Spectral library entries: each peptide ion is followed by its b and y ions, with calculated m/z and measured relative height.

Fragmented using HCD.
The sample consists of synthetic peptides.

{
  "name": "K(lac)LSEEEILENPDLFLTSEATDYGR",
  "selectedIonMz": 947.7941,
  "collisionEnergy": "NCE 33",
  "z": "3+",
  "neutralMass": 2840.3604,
  "peak_list": [[175.119, 55, "y1"], [201.123, 11, "b3++"], [232.140, 10, "y2"], [314.207, 22, "b2"], [395.204, 50, "y3"], [510.231, 18, "y4"], [611.278, 24, "y5"], [682.315, 41, "y6"], [788.367, 27, "b6"], [811.358, 19, "y7"], [898.390, 40, "y8"], [901.451, 21, "b7"], [999.438, 100, "y9"], [1014.535, 16, "b8"], [1112.522, 48, "y10"], [1143.578, 25, "b9"], [1257.621, 17, "b10"], [1259.590, 27, "y11"], [1264.587, 53, "y22++"], [1469.701, 14, "b12"]]
}

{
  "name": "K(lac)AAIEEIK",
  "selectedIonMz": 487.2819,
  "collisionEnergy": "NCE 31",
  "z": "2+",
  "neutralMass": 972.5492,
  "peak_list": [[147.113, 100, "y1"], [260.197, 84, "y2"], [272.160, 38, "b2"], [343.198, 24, "b3"], [389.239, 8, "y3"], [518.282, 11, "y4"], [585.324, 6, "b5"], [631.366, 19, "y5"], [702.403, 56, "y6"], [714.367, 7, "b6"], [773.440, 35, "y7"], [827.451, 2, "b7"]]
}

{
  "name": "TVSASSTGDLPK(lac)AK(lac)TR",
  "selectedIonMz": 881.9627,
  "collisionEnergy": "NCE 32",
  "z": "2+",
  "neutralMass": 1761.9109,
  "peak_list": [[175.119, 10, "y1"], [201.123, 38, "b2"], [276.167, 8, "y2"], [288.155, 17, "b3"], [446.225, 5, "b5"], [476.283, 13, "y3"], [547.320, 14, "y4"], [565.314, 1, "y9++"], [634.304, 1, "b7"], [691.326, 3, "b8"], [747.436, 8, "y5"], [806.353, 3, "b9"], [844.489, 100, "y6"], [919.437, 2, "b10"], [957.573, 28, "y7"], [1016.490, 2, "b11"], [1072.600, 13, "y8"], [1129.621, 43, "y9"], [1230.669, 24, "y10"], [1287.643, 1, "b13"], [1317.701, 27, "y11"], [1404.733, 20, "y12"], [1475.770, 4, "y13"], [1562.802, 12, "y14"]]
}